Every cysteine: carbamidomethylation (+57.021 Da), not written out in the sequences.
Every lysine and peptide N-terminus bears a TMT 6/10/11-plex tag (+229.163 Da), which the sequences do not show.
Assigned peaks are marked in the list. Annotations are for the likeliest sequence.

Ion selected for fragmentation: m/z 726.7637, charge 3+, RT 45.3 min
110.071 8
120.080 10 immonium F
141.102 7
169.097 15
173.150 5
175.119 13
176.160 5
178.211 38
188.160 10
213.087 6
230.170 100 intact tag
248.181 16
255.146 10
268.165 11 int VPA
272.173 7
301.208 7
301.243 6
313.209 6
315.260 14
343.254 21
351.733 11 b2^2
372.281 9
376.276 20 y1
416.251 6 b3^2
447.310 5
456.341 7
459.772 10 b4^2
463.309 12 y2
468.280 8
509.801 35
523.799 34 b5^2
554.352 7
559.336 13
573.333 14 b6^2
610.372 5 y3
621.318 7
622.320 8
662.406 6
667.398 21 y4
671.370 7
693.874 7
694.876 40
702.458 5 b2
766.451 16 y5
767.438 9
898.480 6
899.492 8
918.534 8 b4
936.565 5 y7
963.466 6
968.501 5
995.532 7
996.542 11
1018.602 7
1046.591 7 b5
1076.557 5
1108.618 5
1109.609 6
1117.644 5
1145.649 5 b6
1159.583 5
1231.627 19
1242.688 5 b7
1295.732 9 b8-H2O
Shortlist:
- KDESQVPAVVGFSK, probability 99%
Modifications: only the fixed ones; Formula: C90[13C]12H167N20[15N]3O28; Theoretical neutral mass: 2177.2665 Da; Cleavages seen: 11 of 13; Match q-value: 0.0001; Source protein: Nidogen-1 (Nid1, P10493); Residues: 210-223; Protein's organism: Mus musculus

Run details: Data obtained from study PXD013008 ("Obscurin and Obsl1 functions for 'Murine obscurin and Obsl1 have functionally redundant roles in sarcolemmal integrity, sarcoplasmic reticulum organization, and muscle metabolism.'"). The sample material stems from Mus musculus. Experimental condition: run type: fraction series; material: soleus muscle. The enzyme used for digestion was trypsin. Spectra from LTQ Orbitrap Elite, fragmentation method HCD.